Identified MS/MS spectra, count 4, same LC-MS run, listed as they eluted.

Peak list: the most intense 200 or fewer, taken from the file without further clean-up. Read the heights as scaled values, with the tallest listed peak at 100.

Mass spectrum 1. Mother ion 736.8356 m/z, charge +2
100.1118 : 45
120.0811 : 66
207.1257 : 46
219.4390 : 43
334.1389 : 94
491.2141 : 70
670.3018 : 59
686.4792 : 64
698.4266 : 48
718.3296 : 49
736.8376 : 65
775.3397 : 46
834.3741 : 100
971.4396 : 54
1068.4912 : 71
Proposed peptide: FEGAPHGGAGGDSWK 90%
Theoretical neutral mass: 1471.6480 Da
Matched intensity: 42%
Identified fragments: 834.3741 = y9; 971.4396 = y10; 1068.4912 = y11; 334.1389 = b3; 120.0811 = immonium F

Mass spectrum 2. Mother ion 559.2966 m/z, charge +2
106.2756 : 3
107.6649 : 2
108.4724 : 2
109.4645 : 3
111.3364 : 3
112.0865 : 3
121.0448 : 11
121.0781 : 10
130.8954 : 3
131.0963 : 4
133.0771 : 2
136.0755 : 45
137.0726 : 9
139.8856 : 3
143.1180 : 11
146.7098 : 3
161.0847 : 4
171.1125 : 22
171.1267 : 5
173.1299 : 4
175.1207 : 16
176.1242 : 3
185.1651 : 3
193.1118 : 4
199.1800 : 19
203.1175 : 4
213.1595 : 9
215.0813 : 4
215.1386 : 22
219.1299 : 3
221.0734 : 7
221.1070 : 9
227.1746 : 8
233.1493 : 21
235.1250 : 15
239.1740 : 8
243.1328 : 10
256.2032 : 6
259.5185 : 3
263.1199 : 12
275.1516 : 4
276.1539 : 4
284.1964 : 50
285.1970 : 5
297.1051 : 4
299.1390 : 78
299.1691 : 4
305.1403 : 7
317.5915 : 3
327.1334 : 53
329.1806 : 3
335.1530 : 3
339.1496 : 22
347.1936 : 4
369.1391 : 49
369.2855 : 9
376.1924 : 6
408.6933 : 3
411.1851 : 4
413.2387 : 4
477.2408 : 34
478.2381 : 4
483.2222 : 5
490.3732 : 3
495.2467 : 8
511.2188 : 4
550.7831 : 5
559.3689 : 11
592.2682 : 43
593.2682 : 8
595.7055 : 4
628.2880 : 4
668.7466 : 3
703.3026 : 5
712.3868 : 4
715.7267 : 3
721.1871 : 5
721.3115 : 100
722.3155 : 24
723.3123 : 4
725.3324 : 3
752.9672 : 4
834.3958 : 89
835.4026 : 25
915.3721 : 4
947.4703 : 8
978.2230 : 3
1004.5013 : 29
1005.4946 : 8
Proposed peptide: LGIIEDTSNR 99%
Theoretical neutral mass: 1116.5775 Da
Matched intensity: 50%
Identified fragments: 175.1207 = y1; 376.1924 = y3; 477.2408 = y4; 592.2682 = y5; 721.3115 = y6; 834.3958 = y7; 947.4703 = y8; 1004.5013 = y9; 171.1125 = b2; 284.1964 = b3; 703.3026 = y6-H2O; 408.6933 = y7-H2O 2+; 143.1180 = a2; 256.2032 = a3; 550.7831 = prec-NH3 2+; 199.1800 = internal-II-CO; 215.1386 = internal-IE-CO; 227.1746 = internal-II; 243.1328 = internal-IE; 413.2387 = internal-GIIE; 112.0865 = immonium R-NH3; 176.1242 = y1 isotope; 285.1970 = b3 isotope; 593.2682 = y5 isotope; 722.3155 = y6 isotope; 723.3123 = y6 2nd isotope; 835.4026 = y7 isotope

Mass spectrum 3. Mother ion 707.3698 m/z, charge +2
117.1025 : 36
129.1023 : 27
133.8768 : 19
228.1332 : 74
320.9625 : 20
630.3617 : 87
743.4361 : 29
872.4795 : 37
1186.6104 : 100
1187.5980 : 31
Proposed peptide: VQANEELPVATSR 90%
Theoretical neutral mass: 1412.7260 Da
Matched intensity: 71%
Identified fragments: 630.3617 = y6; 743.4361 = y7; 872.4795 = y8; 1186.6104 = y11; 228.1332 = b2

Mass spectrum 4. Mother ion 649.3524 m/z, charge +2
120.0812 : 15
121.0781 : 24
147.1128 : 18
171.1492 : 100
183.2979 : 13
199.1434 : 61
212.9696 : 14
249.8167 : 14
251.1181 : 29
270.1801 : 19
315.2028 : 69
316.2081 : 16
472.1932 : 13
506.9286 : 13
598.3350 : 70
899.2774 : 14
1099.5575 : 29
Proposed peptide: VVAADMIPWPAK 90%
Theoretical neutral mass: 1296.6900 Da
Matched intensity: 72%
Identified fragments: 147.1128 = y1; 315.2028 = y3; 598.3350 = y5; 1099.5575 = y10; 199.1434 = b2; 270.1801 = b3; 171.1492 = a2; 316.2081 = y3 isotope

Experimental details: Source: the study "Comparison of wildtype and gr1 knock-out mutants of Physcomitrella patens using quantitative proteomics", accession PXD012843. The biological material was derived from Physcomitrium patens. Sample details: material: protonema; treatment: low light; mixed genotypes: wild type background (plastid roGFP2 sensor line) and gr1 knockout. Cleaved with trypsin. The spectra come from Q Exactive, and fragmentation was by HCD.